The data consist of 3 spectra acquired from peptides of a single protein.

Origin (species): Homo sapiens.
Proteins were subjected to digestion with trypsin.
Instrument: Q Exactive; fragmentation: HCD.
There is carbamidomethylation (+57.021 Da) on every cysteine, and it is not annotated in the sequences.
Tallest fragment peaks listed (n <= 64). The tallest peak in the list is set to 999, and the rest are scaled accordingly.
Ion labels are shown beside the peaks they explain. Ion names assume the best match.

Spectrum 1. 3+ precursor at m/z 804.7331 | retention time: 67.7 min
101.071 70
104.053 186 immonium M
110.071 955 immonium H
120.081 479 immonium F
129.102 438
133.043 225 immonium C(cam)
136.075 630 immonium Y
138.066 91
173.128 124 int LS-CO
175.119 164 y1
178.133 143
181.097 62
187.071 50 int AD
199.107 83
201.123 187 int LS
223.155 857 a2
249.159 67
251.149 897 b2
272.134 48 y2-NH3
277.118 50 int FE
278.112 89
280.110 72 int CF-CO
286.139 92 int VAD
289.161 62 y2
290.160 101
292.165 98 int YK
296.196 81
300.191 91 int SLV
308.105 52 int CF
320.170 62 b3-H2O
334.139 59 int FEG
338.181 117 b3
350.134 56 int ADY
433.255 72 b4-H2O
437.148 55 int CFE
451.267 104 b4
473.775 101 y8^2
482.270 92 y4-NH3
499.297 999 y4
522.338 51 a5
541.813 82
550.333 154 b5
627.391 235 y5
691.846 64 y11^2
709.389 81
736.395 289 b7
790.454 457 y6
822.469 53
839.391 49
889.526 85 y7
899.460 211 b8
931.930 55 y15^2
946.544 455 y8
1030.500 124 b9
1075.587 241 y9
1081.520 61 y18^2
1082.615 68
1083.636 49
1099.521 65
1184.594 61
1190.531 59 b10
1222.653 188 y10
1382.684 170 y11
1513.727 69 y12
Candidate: HLSLVADYMCFEGVYKPLNR
Probability correct: 0.99

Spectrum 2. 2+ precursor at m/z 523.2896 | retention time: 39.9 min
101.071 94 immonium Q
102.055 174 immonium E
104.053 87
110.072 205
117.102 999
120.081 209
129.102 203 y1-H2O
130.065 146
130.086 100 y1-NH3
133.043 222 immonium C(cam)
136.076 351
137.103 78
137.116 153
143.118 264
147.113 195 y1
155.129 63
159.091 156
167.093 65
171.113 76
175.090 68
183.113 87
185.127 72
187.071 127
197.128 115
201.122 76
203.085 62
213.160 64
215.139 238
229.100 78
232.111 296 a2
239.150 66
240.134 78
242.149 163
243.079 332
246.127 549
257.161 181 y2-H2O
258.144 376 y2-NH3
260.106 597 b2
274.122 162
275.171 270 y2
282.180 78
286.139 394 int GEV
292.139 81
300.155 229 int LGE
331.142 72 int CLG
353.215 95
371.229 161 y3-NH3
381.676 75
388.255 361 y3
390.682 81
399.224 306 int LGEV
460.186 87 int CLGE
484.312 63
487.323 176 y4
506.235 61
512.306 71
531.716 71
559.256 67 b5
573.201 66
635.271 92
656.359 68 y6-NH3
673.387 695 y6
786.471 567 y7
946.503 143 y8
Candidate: VCLGEVLQK
Probability correct: 0.99

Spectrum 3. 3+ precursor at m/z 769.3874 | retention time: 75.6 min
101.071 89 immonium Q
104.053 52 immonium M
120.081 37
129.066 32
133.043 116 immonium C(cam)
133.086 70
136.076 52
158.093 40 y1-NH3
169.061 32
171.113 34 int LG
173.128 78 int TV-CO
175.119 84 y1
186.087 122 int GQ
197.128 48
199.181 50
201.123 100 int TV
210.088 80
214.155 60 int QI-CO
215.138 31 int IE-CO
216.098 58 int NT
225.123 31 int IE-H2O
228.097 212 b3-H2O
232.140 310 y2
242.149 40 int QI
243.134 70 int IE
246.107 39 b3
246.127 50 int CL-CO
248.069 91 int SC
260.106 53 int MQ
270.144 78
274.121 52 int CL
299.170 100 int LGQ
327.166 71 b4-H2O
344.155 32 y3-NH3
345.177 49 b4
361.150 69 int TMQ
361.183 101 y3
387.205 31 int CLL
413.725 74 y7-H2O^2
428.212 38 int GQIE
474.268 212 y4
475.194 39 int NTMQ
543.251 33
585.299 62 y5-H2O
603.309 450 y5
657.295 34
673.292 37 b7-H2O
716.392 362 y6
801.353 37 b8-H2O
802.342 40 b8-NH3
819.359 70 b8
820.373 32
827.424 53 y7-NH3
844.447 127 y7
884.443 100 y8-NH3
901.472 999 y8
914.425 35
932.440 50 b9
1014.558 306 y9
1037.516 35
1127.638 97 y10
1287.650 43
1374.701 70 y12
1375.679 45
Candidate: GSTVNTMQISCLLGQIELEGR
Probability correct: 0.99

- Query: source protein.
  DNA-directed RNA polymerase I subunit RPA1 (POLR1A, O95602).